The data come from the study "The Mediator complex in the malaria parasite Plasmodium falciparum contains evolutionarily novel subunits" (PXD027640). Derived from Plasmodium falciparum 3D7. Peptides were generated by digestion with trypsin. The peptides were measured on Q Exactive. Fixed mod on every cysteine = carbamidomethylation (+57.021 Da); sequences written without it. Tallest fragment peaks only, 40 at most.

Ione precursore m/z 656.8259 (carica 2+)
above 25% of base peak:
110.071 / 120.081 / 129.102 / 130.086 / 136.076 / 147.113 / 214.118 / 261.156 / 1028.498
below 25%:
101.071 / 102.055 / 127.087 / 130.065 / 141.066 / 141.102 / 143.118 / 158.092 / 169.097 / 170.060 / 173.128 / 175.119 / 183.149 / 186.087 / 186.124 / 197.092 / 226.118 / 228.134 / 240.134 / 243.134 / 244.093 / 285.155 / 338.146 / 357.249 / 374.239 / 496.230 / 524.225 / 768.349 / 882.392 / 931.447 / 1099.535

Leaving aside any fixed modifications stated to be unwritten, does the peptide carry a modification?
Yes, oxidation on M8.

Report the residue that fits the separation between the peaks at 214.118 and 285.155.
The two peaks differ by 71.037; this matches alanine (A), residue mass 71.037.

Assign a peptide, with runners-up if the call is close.
VNAPSHWM(+15.99)LNK
P(correct): 0.98
Runners-up: none

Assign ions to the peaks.
* 110.071 = H immonium
* 129.102 = y1-H2O
* 130.086 = y1-NH3
* 141.102 = int(AP-CO)
* 147.113 = y1
* 158.092 = int(NA-CO)
* 169.097 = int(AP)
* 186.087 = int(NA)
* 186.124 = a2
* 197.092 = b2-NH3
* 214.118 = b2
* 228.134 = int(LN)
* 261.156 = y2
* 285.155 = b3
* 374.239 = y3
* 768.349 = int(PSHWM(+15.99)L)
* 931.447 = y7
* 1028.498 = y8
* 1099.535 = y9

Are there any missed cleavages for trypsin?
None.

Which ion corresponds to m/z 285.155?
What appears at m/z 285.155 is b3, namely the first 3 residues (VNA), charge 1+.